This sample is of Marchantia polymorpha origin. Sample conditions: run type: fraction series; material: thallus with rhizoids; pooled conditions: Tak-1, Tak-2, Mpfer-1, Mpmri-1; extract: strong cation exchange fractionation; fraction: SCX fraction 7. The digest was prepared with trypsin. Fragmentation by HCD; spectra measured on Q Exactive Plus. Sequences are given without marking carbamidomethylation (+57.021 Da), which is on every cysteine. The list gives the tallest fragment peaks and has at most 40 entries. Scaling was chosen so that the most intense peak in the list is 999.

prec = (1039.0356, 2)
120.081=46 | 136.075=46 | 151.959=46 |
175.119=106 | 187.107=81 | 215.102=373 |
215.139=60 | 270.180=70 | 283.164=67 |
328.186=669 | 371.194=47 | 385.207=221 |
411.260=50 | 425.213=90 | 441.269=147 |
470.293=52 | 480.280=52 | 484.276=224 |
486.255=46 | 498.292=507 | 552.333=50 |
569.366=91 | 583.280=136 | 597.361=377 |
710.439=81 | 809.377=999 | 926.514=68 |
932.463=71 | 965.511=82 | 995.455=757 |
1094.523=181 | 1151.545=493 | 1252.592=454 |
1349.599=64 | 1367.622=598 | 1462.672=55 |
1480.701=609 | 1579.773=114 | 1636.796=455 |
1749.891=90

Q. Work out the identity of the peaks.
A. 175.119 -> y1, 425.213 -> y3, 583.280 -> y5, 809.377 -> y7, 995.455 -> y8, 1094.523 -> y9, 1151.545 -> y10, 1252.592 -> y11, 1367.622 -> y12, 1480.701 -> y13, 1579.773 -> y14, 1636.796 -> y15, 1749.891 -> y16, 215.102 -> b2, 328.186 -> b3, 441.269 -> b4, 498.292 -> b5, 597.361 -> b6, 710.439 -> b7, 926.514 -> b9, 1349.599 -> y12-H2O, 480.280 -> b5-H2O, 187.107 -> a2, 470.293 -> a5, 569.366 -> a6, 270.180 -> internal IGV, 385.207 -> internal GVLD, 136.075 -> imm. Y

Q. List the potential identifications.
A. DVIIGVLDTGVWPESASYR
Match probability: 99%